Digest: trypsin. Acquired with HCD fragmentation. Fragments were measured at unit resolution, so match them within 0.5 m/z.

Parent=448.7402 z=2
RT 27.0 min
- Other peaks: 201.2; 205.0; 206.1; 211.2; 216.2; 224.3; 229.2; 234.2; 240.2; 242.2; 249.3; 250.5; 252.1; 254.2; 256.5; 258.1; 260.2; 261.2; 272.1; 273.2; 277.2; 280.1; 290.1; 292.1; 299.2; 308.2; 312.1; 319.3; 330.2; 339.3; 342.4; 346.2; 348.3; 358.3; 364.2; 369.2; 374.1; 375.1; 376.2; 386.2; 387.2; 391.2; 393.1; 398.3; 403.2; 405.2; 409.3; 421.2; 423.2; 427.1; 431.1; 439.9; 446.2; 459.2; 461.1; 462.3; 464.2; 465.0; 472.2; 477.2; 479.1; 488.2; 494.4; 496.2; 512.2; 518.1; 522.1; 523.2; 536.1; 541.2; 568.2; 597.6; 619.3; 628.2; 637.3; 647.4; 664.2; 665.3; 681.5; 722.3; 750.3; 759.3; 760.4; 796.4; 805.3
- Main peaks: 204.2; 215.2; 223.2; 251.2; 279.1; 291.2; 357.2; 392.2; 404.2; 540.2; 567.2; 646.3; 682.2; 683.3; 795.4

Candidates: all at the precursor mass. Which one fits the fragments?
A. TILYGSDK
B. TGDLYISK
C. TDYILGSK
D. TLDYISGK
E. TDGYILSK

Result: D, TLDYISGK. b and y ions that find a matching peak: 5 for A, 7 for B, 6 for C, 10 for D and 5 for E.

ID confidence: 0.99
Annotation: 204.2 (y2), 215.2 (b2), 273.2 (y3-18), 291.2 (y3), 312.1 (b3-18), 330.2 (b3), 386.2 (y4-18), 404.2 (y4), 405.2 (y4+i), 567.2 (y5), 568.2 (y5+i), 664.2 (y6-18), 682.2 (y6), 683.3 (y6+i), 750.3 (b7), 795.4 (y7), 796.4 (y7+i)